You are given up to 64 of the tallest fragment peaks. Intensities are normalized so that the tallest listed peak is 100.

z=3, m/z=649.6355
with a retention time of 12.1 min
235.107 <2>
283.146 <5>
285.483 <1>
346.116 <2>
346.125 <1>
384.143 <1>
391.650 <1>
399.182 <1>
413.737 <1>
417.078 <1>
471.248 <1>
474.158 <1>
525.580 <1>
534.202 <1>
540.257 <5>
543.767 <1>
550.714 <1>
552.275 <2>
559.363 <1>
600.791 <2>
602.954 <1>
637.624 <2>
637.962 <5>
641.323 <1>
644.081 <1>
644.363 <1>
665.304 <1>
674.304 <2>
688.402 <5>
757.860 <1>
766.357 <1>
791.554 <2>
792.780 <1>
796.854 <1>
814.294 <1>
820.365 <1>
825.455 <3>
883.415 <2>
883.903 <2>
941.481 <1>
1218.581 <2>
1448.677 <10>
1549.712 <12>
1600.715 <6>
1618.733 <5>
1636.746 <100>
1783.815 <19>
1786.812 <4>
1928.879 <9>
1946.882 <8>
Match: YFSTTEDYDHEITGLR
How sure: very high
Modified residues: none
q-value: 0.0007
Protein: Pancreatic adenocarcinoma up-regulated factor (ZG16B, Q96DA0)
Protein positions: 27-42
Labelled peaks: 235.107 (int FS); 283.146 (a(2)); 346.125 (int TED); 543.767 (y(9)-NH3^2); 552.275 (y(9)^2); 559.363 (y(5)); 600.791 (y(10)-H2O^2); 665.304 (y(11)-H2O^2); 674.304 (y(11)^2); 688.402 (y(6)); 766.357 (y(13)-H2O^2); 825.455 (y(7)); 883.415 (y(15)-H2O^2); 883.903 (y(15)-NH3^2); 1218.581 (y(10)); 1448.677 (y(12)); 1549.712 (y(13)); 1618.733 (y(14)-H2O); 1636.746 (y(14)); 1783.815 (y(15)); 1946.882 (p)

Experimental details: Sampled organism(s): Homo sapiens. Digestion was done with trypsin. Mass spectrometer: timsTOF Pro. Fragmentation method: CID.